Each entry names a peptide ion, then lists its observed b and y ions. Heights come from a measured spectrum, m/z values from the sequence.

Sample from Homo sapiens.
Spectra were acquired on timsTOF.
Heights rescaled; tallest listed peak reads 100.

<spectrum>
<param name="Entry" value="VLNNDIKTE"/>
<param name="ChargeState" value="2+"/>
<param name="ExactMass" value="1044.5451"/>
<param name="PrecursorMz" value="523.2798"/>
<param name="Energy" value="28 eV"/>
<x>327.203 377.203 490.287 556.273 605.314 719.357 797.452 833.400 898.499 946.484</x>
<RelativeIntensity>60 100 49 22 31 45 81 73 49 60</RelativeIntensity>
<ann>"b3" "y3" "y4" "b5" "y5" "y6" "b7" "y7" "b8" "y8"</ann>
</spectrum>

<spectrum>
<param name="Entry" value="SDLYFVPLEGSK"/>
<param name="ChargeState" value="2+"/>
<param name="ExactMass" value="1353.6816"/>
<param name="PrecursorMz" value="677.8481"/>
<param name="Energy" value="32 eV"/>
<x>316.150 420.209 479.214 533.293 626.282 630.346 725.350 729.414 876.483 1039.546 1152.630</x>
<RelativeIntensity>46 23 23 47 21 100 25 23 27 19 29</RelativeIntensity>
<ann>"b3" "y4" "b4" "y5" "b5" "y6" "b6" "y7" "y8" "y9" "y10"</ann>
</spectrum>

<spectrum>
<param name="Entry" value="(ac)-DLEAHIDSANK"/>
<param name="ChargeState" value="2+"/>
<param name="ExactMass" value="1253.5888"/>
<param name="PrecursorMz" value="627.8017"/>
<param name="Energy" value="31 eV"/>
<x>271.129 332.193 400.171 419.225 534.252 608.267 647.336 721.352 784.395 836.378 855.432 984.474 994.448 1108.491</x>
<RelativeIntensity>60 79 29 77 40 51 100 15 60 41 78 52 17 85</RelativeIntensity>
<ann>"b2" "y3" "b3" "y4" "y5" "b5" "y6" "b6" "y7" "b7" "y8" "y9" "b9" "b10"</ann>
</spectrum>